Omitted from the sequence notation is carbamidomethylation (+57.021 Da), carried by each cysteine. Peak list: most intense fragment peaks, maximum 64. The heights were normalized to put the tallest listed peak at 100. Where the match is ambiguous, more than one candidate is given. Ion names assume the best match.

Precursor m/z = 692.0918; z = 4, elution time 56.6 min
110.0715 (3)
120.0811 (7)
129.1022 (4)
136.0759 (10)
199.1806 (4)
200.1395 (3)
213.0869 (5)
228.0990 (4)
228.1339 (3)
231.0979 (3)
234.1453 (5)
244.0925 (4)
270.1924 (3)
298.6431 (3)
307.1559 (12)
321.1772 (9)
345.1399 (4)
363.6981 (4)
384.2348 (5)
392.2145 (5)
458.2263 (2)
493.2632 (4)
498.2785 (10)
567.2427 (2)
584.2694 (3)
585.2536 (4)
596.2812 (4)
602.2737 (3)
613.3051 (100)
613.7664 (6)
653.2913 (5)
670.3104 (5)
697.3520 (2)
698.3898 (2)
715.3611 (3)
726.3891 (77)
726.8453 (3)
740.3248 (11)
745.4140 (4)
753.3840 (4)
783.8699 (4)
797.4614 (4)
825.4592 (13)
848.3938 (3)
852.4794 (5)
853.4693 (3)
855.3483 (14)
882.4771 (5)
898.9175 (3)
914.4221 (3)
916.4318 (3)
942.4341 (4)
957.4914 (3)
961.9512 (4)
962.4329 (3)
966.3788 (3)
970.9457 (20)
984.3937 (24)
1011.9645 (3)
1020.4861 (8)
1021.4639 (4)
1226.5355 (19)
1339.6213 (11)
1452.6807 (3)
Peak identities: y11 1226.5355 | y11^2+ 613.7664 | y12 +L 1339.6213 | y12^2+ 670.3104 | y13^2+ +L 726.8453 | y14^2+ +N 783.8699 | y15^2+ +E 848.3938 | y16^2+ +T 898.9175 | y17^2+ +S 942.4341 | y18^2+ +G 970.9457 | y19^2+ +V 1020.4861 | b2 +RL 270.1924 | b3 +N 384.2348 | b4 +N 498.2785 | b5 +D 613.3051 | b5^2+ 307.1559 | b6 +L 726.3891 | b6^2+ 363.6981 | b7 +V 825.4592 | b8 +G 882.4771 | y18-H2O^2+ 961.9512 | y18-NH3^2+ 962.4329 | y19-NH3^2+ 1011.9645 | b5-NH3 596.2812 | b5-NH3^2+ 298.6431 | a6 698.3898 | a7 797.4614 | internal LN-CO 200.1395 | internal TE-H2O 213.0869 | internal LN 228.1339 | internal TE 231.0979 | internal EN 244.0925 | internal TEN 345.1399 | internal TENL 458.2263
Candidate sequences:
1. RLNNDLVGSTENLLKEDSCTASSKN | very strong
Mods: only the fixed ones | Cleavages seen: 13 of 24

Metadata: The sample material stems from Homo sapiens. Sample details: extract: diGly (K-epsilon-GG) ubiquitin remnant enrichment; method: triplex SILAC (light/medium/heavy), basic reversed-phase fractionation, Q Exactive; silac mix: light DMSO, medium lenalidomide 1 uM, heavy lenalidomide 10 uM; fraction: 3. Which fragmentation method? HCD.